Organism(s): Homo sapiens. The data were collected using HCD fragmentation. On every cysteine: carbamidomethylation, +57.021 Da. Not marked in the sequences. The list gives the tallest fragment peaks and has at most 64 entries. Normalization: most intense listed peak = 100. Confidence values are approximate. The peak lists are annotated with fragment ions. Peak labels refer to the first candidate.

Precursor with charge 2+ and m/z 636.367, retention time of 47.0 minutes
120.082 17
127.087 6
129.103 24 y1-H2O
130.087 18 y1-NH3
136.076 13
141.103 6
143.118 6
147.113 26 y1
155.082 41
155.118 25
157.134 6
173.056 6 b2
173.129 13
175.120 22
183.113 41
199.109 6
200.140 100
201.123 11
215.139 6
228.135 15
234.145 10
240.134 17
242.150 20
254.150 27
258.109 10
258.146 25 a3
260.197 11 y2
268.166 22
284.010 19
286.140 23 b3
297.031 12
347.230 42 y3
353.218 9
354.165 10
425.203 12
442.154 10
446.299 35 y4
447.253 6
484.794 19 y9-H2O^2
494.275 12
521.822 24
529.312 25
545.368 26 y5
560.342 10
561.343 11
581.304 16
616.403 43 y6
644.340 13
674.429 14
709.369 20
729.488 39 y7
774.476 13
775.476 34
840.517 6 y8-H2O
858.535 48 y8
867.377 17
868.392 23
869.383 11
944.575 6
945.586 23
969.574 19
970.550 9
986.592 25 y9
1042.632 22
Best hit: DGLQELAVVSLK (almost certain, 99%)
Mods: none | Intensity explained: 33% | Bond coverage: 10 of 11 | Taxon: Homo sapiens | Neutral mass: 1270.719 Da